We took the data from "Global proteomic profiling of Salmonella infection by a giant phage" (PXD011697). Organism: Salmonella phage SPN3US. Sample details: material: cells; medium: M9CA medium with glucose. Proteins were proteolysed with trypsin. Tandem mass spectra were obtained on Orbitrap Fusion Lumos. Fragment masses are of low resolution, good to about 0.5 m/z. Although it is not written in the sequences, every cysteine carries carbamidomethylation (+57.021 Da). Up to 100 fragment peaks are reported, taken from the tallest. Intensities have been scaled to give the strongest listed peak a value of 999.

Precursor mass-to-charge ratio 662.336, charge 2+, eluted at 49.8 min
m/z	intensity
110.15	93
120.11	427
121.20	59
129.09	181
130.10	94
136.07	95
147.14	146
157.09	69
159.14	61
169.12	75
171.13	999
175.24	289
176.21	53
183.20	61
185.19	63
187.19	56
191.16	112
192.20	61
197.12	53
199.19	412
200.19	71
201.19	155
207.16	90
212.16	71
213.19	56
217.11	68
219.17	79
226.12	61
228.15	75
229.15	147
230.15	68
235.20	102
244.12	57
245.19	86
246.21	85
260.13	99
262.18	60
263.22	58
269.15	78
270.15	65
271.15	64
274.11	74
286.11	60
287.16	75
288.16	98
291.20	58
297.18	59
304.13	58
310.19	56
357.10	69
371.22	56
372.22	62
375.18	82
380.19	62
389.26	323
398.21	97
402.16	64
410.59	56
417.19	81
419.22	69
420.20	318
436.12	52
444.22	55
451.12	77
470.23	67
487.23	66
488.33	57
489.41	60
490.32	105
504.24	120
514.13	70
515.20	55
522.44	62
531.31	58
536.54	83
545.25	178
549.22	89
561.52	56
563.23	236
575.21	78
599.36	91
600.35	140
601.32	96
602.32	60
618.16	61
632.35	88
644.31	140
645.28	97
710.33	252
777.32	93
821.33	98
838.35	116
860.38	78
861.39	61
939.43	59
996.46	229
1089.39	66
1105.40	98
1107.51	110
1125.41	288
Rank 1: VVEGTQFE[+14.0157]CLK (0.85)
Modifications: methylation on E8; Molecular formula: C58H94N14O19S; Matched intensity: 40%; Bonds covered: 9 of 10
Peak labels: 171.13 -> a2 | 120.11 -> immonium F | 199.19 -> b2 | 420.20 -> y3 | 1125.41 -> y9 | 710.33 -> y5 | 563.23 -> y4 | 996.46 -> y8 | 129.09 -> y1-H2O | 545.25 -> y4-H2O | 147.14 -> y1 | 838.35 -> y6 | 1107.51 -> y9-H2O | 260.13 -> y2 | 821.33 -> y6-NH3 | 357.10 -> a4 | 470.23 -> y7^2 | 402.16 -> y3-H2O | 939.43 -> y7 | 310.19 -> b3-H2O